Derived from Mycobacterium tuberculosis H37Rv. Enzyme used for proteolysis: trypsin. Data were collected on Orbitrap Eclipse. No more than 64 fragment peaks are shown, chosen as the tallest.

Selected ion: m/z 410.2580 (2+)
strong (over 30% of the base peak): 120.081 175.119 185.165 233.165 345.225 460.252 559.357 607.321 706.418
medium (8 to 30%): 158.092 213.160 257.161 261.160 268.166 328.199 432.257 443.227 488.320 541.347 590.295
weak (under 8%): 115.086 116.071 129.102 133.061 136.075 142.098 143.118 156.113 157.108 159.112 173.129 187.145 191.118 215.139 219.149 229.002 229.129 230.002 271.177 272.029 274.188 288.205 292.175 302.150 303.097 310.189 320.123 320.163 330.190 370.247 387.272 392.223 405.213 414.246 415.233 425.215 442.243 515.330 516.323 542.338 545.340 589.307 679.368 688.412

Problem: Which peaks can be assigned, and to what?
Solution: 175.119 = y1, 274.188 = y2, 387.272 = y3, 488.320 = y4, 559.357 = y5, 261.160 = b2, 157.108 = y1-H2O, 158.092 = y1-NH3, 257.161 = y2-NH3, 370.247 = y3-NH3, 541.347 = y5-H2O, 271.177 = y5-H2O^2+, 688.412 = y6-H2O, 415.233 = b4-H2O, 233.165 = a2, 185.165 = int. IV-CO, 187.145 = int. TI-CO, 213.160 = int. IV, 215.139 = int. TI, 302.150 = int. FAT-H2O, 320.163 = int. FAT, 120.081 = immonium F

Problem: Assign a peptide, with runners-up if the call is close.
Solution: LFATIVR
ID confidence: high

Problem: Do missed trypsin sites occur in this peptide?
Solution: Zero.

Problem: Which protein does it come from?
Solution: GCN5-related N-acetyltransferase (Rv0133, P96810), residues 47 to 53.